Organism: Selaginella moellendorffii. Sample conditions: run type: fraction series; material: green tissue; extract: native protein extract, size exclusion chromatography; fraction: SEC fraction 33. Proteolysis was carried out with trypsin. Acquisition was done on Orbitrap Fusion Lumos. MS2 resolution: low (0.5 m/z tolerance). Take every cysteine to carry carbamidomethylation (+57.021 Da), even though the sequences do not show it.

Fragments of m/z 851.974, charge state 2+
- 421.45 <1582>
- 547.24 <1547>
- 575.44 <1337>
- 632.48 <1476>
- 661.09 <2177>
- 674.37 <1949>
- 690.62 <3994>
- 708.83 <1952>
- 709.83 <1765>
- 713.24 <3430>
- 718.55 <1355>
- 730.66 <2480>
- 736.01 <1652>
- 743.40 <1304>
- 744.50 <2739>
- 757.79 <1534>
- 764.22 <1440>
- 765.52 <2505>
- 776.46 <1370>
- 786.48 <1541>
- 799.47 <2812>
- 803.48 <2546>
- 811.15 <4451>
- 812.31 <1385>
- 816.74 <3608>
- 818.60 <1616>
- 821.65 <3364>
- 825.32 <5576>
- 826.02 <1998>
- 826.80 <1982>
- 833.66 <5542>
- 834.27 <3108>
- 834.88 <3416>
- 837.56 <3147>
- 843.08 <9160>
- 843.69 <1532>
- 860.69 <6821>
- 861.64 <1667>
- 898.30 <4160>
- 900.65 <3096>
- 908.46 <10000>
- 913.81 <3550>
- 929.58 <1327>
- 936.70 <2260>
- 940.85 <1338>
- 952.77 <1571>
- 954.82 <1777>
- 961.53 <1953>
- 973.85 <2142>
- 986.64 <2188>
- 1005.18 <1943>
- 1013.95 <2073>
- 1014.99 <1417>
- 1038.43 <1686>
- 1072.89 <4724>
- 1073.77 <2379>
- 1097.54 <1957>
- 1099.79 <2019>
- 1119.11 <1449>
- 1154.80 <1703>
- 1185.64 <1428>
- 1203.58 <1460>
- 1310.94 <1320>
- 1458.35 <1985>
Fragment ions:
y5: 575.44
y6 +D: 690.62
y7 +L: 803.48
y8 +G: 860.69
y9 +L: 973.85
y10 +V: 1072.89
b6: 730.66
b8 +LG: 900.65
b9 +L: 1013.95
b12-H2O: 1310.94
prec-H2O 2+: 843.08
y8 iso1: 861.64
b9 iso1: 1014.99
y10 iso1: 1073.77
First choice: EFQLIVLGLDSLEAR (confidence 0.99)
Modifications: none | Elemental formula: C77H127N19O24 | Intensity explained: 27% | Cleavages seen: 6 of 14 | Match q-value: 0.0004 | Measured neutral mass: 1701.933 Da | Order not fixed by the main ion series: E1-I5, S11-R15